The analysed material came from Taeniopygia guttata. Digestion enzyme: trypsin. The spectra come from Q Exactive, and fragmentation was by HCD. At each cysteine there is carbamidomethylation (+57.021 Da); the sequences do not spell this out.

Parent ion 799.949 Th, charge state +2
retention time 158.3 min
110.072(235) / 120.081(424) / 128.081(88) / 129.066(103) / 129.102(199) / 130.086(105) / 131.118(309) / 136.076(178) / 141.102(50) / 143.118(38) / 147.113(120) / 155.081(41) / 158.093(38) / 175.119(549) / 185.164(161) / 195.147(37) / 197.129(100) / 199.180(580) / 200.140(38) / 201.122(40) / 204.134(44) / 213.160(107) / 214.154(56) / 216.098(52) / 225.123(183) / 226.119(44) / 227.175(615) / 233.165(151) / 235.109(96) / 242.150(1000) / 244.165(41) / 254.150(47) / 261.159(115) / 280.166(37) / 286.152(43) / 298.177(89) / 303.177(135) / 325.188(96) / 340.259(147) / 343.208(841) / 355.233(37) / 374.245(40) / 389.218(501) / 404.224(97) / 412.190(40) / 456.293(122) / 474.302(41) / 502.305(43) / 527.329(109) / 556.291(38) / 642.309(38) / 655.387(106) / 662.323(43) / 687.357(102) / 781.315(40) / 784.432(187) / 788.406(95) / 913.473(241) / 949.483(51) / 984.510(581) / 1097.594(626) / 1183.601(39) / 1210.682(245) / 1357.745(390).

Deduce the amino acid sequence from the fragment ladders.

The precursor has m/z 799.949 and charge 2+, which gives a neutral mass of 1597.883 Da.

From the C-terminus, the y series, with water plus one proton (19.018) as its origin:
y1 175.119: +156.101 = R
y3 343.208: +168.089 = a mass that would fit A + P
y4 456.293: +113.085 = L/I
y5 527.329: +71.036 = A
y6 655.387: +128.058 = Q
y7 784.432: +129.045 = E
y8 913.473: +129.041 = E
y9 984.510: +71.037 = A
y10 1097.594: +113.084 = L/I
y11 1210.682: +113.088 = L/I
y12 1357.745: +147.063 = F
Whole peptide (MH+) minus the last y ion: 241.15 = a mass that would fit L/I + Q

Beginning at a proton (1.007), read the b ions from the N-terminus:
b2 242.150: +241.143 = a mass that would fit L/I + Q
b3 389.218: +147.068 = F
b4 502.305: +113.087 = L/I

From these steps alone: <241.143>FLLAEEQAL<168.089>R. Any L could be I.

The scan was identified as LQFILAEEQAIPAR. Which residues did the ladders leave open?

The gap of 241.143 is LQ, calculated 241.143.
The gap of 168.089 is PA, calculated 168.090.
The peptide's calculated mass is 1597.883 Da.

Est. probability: 0.99
Annotated peaks: 120.081 -> imm. F, 158.093 -> y1-NH3, 175.119 -> y1, 199.180 -> internal-IL-CO, 214.154 -> a2, 225.123 -> b2-NH3, 227.175 -> internal-IL, 233.165 -> internal-FI-CO, 242.150 -> b2, 261.159 -> internal-FI, 343.208 -> y3, 374.245 -> internal-FIL, 389.218 -> b3, 456.293 -> y4, 502.305 -> b4, 527.329 -> y5, 655.387 -> y6, 784.432 -> y7, 913.473 -> y8, 984.510 -> y9, 1097.594 -> y10, 1210.682 -> y11, 1357.745 -> y12